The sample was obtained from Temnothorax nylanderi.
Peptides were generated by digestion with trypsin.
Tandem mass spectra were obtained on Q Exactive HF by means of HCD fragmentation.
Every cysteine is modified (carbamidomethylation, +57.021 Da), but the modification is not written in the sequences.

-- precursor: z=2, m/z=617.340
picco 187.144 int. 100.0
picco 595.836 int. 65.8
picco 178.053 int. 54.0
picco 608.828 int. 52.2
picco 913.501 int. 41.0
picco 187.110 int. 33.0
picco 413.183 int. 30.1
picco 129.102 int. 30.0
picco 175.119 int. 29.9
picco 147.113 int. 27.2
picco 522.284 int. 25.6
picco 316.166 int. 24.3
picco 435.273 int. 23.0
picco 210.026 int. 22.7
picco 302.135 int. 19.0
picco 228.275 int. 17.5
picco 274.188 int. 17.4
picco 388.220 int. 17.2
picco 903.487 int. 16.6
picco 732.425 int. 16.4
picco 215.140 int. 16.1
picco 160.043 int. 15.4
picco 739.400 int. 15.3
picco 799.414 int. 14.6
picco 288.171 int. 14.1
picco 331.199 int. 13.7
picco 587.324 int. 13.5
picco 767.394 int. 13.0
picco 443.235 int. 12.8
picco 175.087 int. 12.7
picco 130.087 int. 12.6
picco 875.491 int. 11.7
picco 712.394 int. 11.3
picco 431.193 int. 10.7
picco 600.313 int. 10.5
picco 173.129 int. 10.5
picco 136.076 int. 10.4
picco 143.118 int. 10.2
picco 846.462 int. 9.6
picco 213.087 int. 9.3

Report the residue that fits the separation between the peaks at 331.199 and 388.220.
Gap: 57.021 | Match: glycine (G) | Residue mass: 57.021

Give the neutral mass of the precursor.
1232.665 Da. Working: subtract the proton mass 1.00728 from the m/z, then multiply by 2.

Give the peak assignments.
147.113 -> y1, 331.199 -> y3, 388.220 -> y4, 712.394 -> y7, 522.284 -> b4, 732.425 -> b6, 846.462 -> b7, 903.487 -> b8, 129.102 -> y1-18, 130.087 -> y1-17, 875.491 -> a8, 608.828 -> precursor-17(2+)

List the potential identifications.
RAFFPLNGPSK
Certainty: 0.99